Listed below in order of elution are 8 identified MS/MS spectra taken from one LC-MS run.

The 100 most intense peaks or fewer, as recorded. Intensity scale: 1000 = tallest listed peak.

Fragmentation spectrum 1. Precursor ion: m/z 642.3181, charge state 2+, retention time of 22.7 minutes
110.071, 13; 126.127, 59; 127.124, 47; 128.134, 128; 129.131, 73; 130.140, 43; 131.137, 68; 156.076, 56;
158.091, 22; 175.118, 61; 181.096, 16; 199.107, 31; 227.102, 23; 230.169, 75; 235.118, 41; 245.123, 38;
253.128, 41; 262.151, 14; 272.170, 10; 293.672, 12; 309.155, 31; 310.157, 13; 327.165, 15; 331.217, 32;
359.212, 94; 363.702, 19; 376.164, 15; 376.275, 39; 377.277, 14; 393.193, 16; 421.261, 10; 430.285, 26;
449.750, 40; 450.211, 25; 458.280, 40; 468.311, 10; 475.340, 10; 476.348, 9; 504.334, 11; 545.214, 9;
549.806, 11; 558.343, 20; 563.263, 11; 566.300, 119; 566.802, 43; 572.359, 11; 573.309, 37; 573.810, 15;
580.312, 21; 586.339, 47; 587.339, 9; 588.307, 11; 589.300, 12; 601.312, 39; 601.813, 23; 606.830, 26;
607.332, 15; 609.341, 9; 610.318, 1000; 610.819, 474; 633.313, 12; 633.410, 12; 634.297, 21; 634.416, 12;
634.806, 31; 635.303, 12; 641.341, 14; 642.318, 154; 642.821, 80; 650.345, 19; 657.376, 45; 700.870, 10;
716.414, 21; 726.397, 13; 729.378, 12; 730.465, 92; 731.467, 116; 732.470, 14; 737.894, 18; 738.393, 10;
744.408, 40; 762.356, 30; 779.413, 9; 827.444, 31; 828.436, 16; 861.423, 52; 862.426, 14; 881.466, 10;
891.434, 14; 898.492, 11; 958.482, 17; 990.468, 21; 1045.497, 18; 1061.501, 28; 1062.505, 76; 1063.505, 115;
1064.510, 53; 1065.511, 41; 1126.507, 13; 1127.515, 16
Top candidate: [+229.1629]-EVQASM[+15.9949]MSR - almost certain
Mass error: +0.3 ppm; Intensity explained: 64%; Species: Mus musculus
Fragment assignments: 610.318 (precursor-CH4SO^2) | 610.819 (precursor-CH4SO^2+i) | 642.318 (precursor^2) | 128.134 (tag reporter) | 359.212 (b1) | 642.821 (precursor^2+i) | 230.169 (cleaved tag) | 129.131 (tag reporter) | 131.137 (tag reporter) | 175.118 (y1) | 126.127 (tag reporter) | 861.423 (y8-CH4SO) | 127.124 (tag reporter) | 586.339 (b3) | 657.376 (b4) | 130.140 (tag reporter) | 744.408 (b5) | 458.280 (b2) | 245.123 (y2-NH3) | 331.217 (a1) | 827.444 (b6-CH4SO) | 762.356 (y7-CH4SO) | 430.285 (a2) | 158.091 (y1-NH3) | 634.297 (y6-CH4SO) | 716.414 (a5) | 558.343 (a3) | 958.482 (b7-CH4SO) | 393.193 (y3) | 376.164 (y3-NH3) | 862.426 (y8-CH4SO+i) | 262.151 (y2) | 891.434 (b6) | 726.397 (b5-H2O) | 633.313 (precursor-H2O^2) | 635.303 (y6-CH4SO+i) | 563.263 (y5-CH4SO) | 587.339 (b3+i)

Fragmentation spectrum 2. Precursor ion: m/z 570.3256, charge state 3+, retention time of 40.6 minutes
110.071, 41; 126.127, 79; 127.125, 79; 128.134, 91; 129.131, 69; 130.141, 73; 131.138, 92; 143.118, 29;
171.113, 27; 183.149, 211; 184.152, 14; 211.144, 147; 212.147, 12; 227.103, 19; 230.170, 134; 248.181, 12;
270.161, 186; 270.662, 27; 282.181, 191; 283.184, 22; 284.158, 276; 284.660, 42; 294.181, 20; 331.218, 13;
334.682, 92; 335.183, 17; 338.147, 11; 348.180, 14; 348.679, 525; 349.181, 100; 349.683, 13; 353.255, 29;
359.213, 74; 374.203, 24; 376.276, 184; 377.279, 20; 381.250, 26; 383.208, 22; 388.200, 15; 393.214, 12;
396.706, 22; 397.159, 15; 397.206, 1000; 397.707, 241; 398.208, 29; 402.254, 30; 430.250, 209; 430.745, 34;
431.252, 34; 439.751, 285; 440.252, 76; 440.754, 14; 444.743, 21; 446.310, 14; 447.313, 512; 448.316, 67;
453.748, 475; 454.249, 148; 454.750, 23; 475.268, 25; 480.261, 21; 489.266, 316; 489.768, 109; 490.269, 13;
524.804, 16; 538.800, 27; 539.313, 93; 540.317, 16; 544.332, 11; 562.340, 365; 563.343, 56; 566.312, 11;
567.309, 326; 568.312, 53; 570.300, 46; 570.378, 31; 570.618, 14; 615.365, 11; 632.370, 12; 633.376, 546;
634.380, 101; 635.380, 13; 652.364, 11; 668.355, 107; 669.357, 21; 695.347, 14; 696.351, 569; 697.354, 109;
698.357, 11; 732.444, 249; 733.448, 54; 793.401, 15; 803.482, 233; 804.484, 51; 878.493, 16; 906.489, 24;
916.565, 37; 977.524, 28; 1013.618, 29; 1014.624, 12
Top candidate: [+229.1629]-EAHEPLAVADAK[+229.1629] - almost certain
Mass error: -0.7 ppm; Intensity explained: 89%
Fragment assignments: 397.206 (b5^2) | 696.351 (b4) | 633.376 (y4) | 348.679 (b4^2) | 447.313 (y2) | 453.748 (b6^2) | 562.340 (y3) | 567.309 (b3) | 489.266 (b7^2) | 284.158 (b3^2) | 732.444 (y5) | 397.707 (b5^2+i) | 803.482 (y6) | 183.149 (internal PL-CO) | 430.250 (b2) | 282.181 (internal PLA) | 376.276 (y1) | 454.249 (b6^2+i) | 211.144 (internal PL) | 230.170 (cleaved tag) | 697.354 (b4+i) | 489.768 (b7^2+i) | 668.355 (a4) | 634.380 (y4+i) | 349.181 (b4^2+i) | 539.313 (a3) | 131.138 (tag reporter) | 128.134 (tag reporter) | 126.127 (tag reporter) | 127.125 (tag reporter) | 359.213 (b1) | 130.141 (tag reporter) | 129.131 (tag reporter) | 448.316 (y2+i) | 563.343 (y3+i) | 733.448 (y5+i) | 568.312 (b3+i) | 804.484 (y6+i) | 284.660 (b3^2+i) | 110.071 (immonium H) | 916.565 (y7) | 431.252 (b2+i) | 402.254 (a2) | 398.208 (b5^2+2i) | 143.118 (internal AV-CO) | 1013.618 (y8) | 977.524 (b7) | 538.800 (b8^2) | 171.113 (internal AV) | 381.250 (internal PLAV) | 906.489 (b6) | 454.750 (b6^2+2i) | 283.184 (internal PLA+i) | 480.261 (b7-H2O^2) | 669.357 (a4+i) | 444.743 (b6-H2O^2) | 377.279 (y1+i) | 227.103 (internal EP) | 878.493 (a6) | 540.317 (a3+i) | 388.200 (b5-H2O^2) | 793.401 (b5) | 184.152 (internal PL-CO+i) | 349.683 (b4^2+2i) | 331.218 (a1) | 490.269 (b7^2+2i) | 635.380 (y4+2i) | 1014.624 (y8+i) | 212.147 (internal PL+i) | 338.147 (internal AHE) | 615.365 (y4-H2O) | 698.357 (b4+2i) | 544.332 (y3-H2O)

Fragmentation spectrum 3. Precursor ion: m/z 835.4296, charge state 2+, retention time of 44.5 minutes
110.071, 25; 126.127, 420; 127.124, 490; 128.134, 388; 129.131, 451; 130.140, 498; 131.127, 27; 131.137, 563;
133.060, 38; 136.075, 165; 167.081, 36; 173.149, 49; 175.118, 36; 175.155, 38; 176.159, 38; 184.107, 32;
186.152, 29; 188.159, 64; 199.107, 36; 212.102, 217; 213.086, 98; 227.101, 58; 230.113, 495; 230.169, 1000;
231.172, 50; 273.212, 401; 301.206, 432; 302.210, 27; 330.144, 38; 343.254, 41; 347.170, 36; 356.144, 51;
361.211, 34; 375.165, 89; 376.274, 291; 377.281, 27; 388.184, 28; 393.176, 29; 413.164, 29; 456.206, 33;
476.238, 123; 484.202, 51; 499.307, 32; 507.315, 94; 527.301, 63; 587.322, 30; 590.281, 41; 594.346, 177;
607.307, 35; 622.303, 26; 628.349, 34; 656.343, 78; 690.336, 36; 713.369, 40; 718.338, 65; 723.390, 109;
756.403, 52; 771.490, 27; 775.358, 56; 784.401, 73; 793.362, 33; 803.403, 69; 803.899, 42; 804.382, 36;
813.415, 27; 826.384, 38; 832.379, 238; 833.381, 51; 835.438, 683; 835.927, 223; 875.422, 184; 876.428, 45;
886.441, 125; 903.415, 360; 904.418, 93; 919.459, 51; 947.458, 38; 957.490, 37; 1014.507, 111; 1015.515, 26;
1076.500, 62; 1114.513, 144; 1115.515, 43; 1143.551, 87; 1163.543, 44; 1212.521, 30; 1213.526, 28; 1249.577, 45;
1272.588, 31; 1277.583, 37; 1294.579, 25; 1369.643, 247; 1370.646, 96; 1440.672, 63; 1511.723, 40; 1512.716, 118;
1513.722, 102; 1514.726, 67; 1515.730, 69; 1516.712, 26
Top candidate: [+229.1629]-APEEGAYESMK[+229.1629] - almost certain
Mass error: +0.7 ppm; Intensity explained: 58%; Species: Mus musculus
Fragment assignments: 230.169 (cleaved tag) | 131.137 (tag reporter) | 130.140 (tag reporter) | 127.124 (tag reporter) | 129.131 (tag reporter) | 301.206 (b1) | 126.127 (tag reporter) | 273.212 (a1) | 128.134 (tag reporter) | 376.274 (y1) | 1369.643 (y10) | 594.346 (y3) | 136.075 (immonium Y) | 886.441 (y5) | 1014.507 (y7) | 723.390 (y4) | 1370.646 (y10+i) | 507.315 (y2) | 1143.551 (y8) | 656.343 (b4) | 784.401 (b6) | 527.301 (b3) | 1076.500 (b8) | 756.403 (a6) | 484.202 (internal PEEGA) | 356.144 (internal PEE) | 231.172 (cleaved tag+i) | 1163.543 (b9) | 713.369 (b5) | 947.458 (b7) | 957.490 (y6) | 628.349 (a4) | 499.307 (a3) | 1272.588 (y9) | 413.164 (internal PEEG) | 302.210 (b1+i) | 377.281 (y1+i) | 1015.515 (y7+i) | 1294.579 (b10)

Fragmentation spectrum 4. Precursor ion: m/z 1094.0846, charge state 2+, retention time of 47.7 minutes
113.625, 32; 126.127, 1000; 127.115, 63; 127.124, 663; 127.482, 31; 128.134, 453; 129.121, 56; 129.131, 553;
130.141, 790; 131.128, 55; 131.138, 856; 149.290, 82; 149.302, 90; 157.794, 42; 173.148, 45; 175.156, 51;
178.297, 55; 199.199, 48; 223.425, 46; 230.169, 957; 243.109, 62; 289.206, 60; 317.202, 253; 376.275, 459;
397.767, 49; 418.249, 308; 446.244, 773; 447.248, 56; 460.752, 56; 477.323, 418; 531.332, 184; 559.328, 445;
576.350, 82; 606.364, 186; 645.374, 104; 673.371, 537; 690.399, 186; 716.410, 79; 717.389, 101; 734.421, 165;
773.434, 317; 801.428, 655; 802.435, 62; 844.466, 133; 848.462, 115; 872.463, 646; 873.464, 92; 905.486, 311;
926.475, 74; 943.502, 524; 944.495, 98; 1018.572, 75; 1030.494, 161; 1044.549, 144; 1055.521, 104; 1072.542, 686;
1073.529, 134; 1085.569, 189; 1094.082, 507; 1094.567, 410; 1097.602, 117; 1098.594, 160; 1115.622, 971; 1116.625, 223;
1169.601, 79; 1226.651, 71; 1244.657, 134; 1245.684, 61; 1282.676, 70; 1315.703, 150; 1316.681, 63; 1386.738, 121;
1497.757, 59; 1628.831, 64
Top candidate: [+229.1629]-SELNQAAEPLGNQETK[+229.1629] - almost certain
Mass error: -1.7 ppm; Intensity explained: 89%; Species: Mus musculus
Fragment assignments: 126.127 (tag reporter) | 1115.622 (y8) | 230.169 (cleaved tag) | 131.138 (tag reporter) | 130.141 (tag reporter) | 446.244 (b2) | 1072.542 (b8) | 127.124 (tag reporter) | 801.428 (b5) | 872.463 (b6) | 129.131 (tag reporter) | 673.371 (b4) | 943.502 (b7) | 1094.082 (precursor^2) | 376.275 (y1) | 128.134 (tag reporter) | 559.328 (b3) | 477.323 (y2) | 773.434 (a5) | 905.486 (y6) | 418.249 (a2) | 317.202 (b1) | 1116.625 (y8+i) | 1085.569 (precursor-NH3^2) | 606.364 (y3) | 531.332 (a3) | 734.421 (y4) | 1098.594 (y8-NH3) | 1315.703 (y10) | 1044.549 (a8) | 1244.657 (y9) | 844.466 (a6) | 1386.738 (y11) | 1097.602 (y8-H2O) | 848.462 (y5) | 1055.521 (b8-NH3) | 645.374 (a4) | 717.389 (y4-NH3) | 873.464 (b6+i) | 1169.601 (b9) | 716.410 (y4-H2O) | 1018.572 (y7) | 926.475 (b7-NH3) | 1226.651 (y9-H2O) | 1282.676 (b10) | 1628.831 (y13) | 802.435 (b5+i) | 243.109 (internal NQ) | 289.206 (a1) | 1497.757 (y12-NH3) | 447.248 (b2+i)

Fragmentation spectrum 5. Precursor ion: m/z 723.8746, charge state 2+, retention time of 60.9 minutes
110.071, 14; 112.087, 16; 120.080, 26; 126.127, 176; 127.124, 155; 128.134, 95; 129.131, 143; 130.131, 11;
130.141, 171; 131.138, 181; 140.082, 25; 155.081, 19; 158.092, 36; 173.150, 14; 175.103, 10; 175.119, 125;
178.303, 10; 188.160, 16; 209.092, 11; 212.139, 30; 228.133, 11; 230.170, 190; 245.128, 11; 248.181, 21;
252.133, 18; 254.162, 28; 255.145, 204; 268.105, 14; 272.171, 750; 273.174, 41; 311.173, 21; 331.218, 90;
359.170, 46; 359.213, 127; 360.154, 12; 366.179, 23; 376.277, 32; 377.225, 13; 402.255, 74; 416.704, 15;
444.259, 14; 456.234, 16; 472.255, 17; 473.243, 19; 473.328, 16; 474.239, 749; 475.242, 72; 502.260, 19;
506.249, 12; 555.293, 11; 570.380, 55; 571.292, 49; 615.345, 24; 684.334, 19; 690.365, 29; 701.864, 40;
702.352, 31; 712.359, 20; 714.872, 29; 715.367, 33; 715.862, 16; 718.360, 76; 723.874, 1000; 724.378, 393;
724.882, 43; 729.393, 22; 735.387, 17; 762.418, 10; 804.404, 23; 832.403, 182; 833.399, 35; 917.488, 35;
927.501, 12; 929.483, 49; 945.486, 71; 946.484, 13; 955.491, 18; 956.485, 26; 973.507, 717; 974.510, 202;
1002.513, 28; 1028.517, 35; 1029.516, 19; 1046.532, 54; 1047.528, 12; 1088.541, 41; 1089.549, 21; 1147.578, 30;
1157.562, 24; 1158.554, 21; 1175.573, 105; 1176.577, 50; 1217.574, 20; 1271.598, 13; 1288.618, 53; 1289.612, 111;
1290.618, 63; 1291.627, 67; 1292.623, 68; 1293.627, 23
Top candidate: [+229.1629]-EDPFNLTEPR - almost certain
Mass error: -0.5 ppm; Intensity explained: 86%; Species: Mus musculus
Fragment assignments: 723.874 (precursor^2) | 272.171 (y2) | 474.239 (b2) | 973.507 (y8) | 724.378 (precursor^2+i) | 255.145 (y2-NH3) | 974.510 (y8+i) | 230.170 (cleaved tag) | 832.403 (b5) | 131.138 (tag reporter) | 126.127 (tag reporter) | 130.141 (tag reporter) | 127.124 (tag reporter) | 129.131 (tag reporter) | 359.213 (b1) | 175.119 (y1) | 1175.573 (b8) | 128.134 (tag reporter) | 331.218 (a1) | 718.360 (b4) | 475.242 (b2+i) | 945.486 (b6) | 1046.532 (b7) | 1176.577 (b8+i) | 571.292 (b3) | 359.170 (internal PFN) | 724.882 (precursor^2+2i) | 1088.541 (y9) | 273.174 (y2+i) | 158.092 (y1-NH3) | 833.399 (b5+i) | 917.488 (a6) | 1028.517 (b7-H2O) | 715.367 (precursor-NH3^2) | 1147.578 (a8) | 714.872 (precursor-H2O^2) | 690.365 (a4) | 254.162 (y2-H2O) | 120.080 (immonium F) | 956.485 (y8-NH3) | 615.345 (y5) | 1157.562 (b8-H2O) | 804.404 (a5) | 729.393 (y6) | 1089.549 (y9+i) | 712.359 (y6-NH3) | 502.260 (y4) | 1029.516 (b7-H2O+i) | 955.491 (y8-H2O) | 472.255 (internal PFNL) | 112.087 (immonium R-NH3) | 456.234 (b2-H2O) | 946.484 (b6+i) | 1047.528 (b7+i) | 360.154 (internal DPF) | 228.133 (internal NL) | 130.131 (tag reporter) | 245.128 (internal PF)

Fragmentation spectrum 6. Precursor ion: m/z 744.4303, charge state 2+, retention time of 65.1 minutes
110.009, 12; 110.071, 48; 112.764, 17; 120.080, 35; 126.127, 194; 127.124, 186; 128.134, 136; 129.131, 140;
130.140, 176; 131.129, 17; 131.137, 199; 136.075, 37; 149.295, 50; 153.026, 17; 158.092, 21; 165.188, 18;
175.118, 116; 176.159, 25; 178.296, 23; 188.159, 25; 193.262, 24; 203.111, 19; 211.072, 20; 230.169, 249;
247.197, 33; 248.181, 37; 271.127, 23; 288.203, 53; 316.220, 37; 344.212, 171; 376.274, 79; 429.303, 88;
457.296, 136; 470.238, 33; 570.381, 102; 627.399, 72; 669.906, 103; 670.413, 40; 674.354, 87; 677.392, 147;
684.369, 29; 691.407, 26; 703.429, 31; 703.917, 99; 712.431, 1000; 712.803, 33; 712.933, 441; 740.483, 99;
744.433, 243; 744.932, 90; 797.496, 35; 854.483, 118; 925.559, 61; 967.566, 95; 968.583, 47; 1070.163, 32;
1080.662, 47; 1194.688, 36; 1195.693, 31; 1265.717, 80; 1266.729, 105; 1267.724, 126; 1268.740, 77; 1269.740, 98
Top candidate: [+229.1629]-NLLGLGQQM[+15.9949]LR - almost certain
Mass error: -2.2 ppm; Intensity explained: 70%; Species: Mus musculus
Fragment assignments: 712.431 (precursor-CH4SO^2) | 712.933 (precursor-CH4SO^2+i) | 230.169 (cleaved tag) | 744.433 (precursor^2) | 131.137 (tag reporter) | 126.127 (tag reporter) | 127.124 (tag reporter) | 130.140 (tag reporter) | 344.212 (b1) | 129.131 (tag reporter) | 457.296 (b2) | 128.134 (tag reporter) | 854.483 (y8-CH4SO) | 175.118 (y1) | 570.381 (b3) | 740.483 (b5) | 967.566 (y9-CH4SO) | 744.932 (precursor^2+i) | 429.303 (a2) | 627.399 (b4) | 925.559 (b7) | 288.203 (y2) | 316.220 (a1) | 797.496 (b6) | 158.092 (y1-NH3)

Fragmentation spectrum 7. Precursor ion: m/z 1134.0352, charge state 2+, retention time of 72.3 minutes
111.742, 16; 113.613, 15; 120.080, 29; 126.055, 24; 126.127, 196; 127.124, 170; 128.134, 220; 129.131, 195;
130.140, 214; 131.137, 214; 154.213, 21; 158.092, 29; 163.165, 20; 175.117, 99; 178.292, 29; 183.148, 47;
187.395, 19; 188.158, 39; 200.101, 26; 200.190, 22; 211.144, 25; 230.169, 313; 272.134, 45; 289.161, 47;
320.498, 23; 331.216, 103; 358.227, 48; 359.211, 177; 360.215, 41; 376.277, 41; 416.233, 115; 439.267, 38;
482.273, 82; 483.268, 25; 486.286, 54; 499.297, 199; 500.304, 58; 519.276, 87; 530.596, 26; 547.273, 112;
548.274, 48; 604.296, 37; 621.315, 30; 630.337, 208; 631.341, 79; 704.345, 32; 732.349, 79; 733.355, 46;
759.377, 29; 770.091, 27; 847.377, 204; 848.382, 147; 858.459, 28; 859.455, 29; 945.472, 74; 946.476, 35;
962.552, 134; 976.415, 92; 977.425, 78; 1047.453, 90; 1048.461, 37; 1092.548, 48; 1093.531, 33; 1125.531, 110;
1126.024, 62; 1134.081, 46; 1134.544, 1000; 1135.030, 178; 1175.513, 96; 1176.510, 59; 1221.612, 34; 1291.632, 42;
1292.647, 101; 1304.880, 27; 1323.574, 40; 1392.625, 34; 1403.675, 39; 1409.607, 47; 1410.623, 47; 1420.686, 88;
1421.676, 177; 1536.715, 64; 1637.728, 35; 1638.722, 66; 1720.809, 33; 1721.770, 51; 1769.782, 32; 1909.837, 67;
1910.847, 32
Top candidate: [+229.1629]-EGMGQDEAQFSVEMPLGGR - almost certain
Mass error: -0.1 ppm; Intensity explained: 64%; Species: Mus musculus
Fragment assignments: 230.169 (cleaved tag) | 128.134 (tag reporter) | 130.140 (tag reporter) | 131.137 (tag reporter) | 630.337 (y6) | 847.377 (b6) | 499.297 (y5) | 126.127 (tag reporter) | 129.131 (tag reporter) | 359.211 (b1) | 127.124 (tag reporter) | 848.382 (b6+i) | 416.233 (b2) | 547.273 (b3) | 1125.531 (precursor-NH3^2) | 331.216 (a1) | 175.117 (y1) | 1175.513 (b9) | 976.415 (b7) | 1047.453 (b8) | 1420.686 (y13) | 519.276 (a3) | 482.273 (y5-NH3) | 732.349 (b5) | 631.341 (y6+i) | 977.425 (b7+i) | 945.472 (y9) | 1638.722 (b13+i) | 1126.024 (precursor-NH3^2+i) | 1176.510 (b9+i) | 500.304 (y5+i) | 548.274 (b3+i) | 1092.548 (y10) | 289.161 (y3) | 183.148 (internal PL-CO) | 1409.607 (b11) | 733.355 (b5+i) | 272.134 (y3-NH3) | 1291.632 (y12) | 360.215 (b1+i) | 1403.675 (y13-NH3) | 604.296 (b4) | 1048.461 (b8+i) | 946.476 (y9+i) | 1637.728 (b13) | 1720.809 (y16) | 120.080 (immonium F) | 759.377 (y7) | 158.092 (y1-NH3) | 200.101 (internal AQ) | 211.144 (internal PL)

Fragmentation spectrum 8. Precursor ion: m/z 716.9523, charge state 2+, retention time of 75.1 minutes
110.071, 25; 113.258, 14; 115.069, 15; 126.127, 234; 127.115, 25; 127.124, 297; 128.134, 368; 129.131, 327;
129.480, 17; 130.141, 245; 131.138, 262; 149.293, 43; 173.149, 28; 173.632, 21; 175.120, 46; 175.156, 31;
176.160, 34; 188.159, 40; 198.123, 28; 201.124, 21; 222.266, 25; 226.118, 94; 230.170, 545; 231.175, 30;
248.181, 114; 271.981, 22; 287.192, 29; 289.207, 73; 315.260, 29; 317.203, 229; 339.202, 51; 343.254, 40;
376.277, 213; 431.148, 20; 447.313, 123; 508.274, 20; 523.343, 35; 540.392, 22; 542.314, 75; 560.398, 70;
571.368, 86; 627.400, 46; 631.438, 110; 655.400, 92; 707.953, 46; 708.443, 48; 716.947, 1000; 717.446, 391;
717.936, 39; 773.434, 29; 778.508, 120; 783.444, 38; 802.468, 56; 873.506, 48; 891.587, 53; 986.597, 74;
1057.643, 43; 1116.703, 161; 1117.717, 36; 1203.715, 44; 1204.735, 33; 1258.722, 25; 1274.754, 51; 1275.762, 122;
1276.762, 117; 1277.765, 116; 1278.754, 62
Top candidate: [+229.1629]-SPQLFALAK[+229.1629] - almost certain
Mass error: +3.1 ppm; Intensity explained: 78%; Species: Mus musculus
Fragment assignments: 716.947 (precursor^2) | 230.170 (cleaved tag) | 717.446 (precursor^2+i) | 128.134 (tag reporter) | 129.131 (tag reporter) | 127.124 (tag reporter) | 131.138 (tag reporter) | 130.141 (tag reporter) | 126.127 (tag reporter) | 317.203 (b1) | 376.277 (y1) | 1116.703 (y8) | 447.313 (y2) | 778.508 (y5) | 631.438 (y4) | 226.118 (internal PQ) | 655.400 (b4) | 542.314 (b3) | 986.597 (b7) | 289.207 (a1) | 560.398 (y3) | 802.468 (b5) | 891.587 (y6) | 339.202 (internal PQL) | 708.443 (precursor-NH3^2) | 873.506 (b6) | 627.400 (a4) | 707.953 (precursor-H2O^2) | 231.175 (cleaved tag+i) | 198.123 (internal PQ-CO)

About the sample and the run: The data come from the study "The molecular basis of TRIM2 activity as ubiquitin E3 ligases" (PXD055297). The study covers Homo sapiens and Mus musculus. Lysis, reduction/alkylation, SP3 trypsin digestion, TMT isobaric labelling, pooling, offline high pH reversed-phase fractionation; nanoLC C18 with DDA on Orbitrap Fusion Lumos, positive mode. The protein sample was treated with trypsin for digestion. Fragmentation was done with HCD.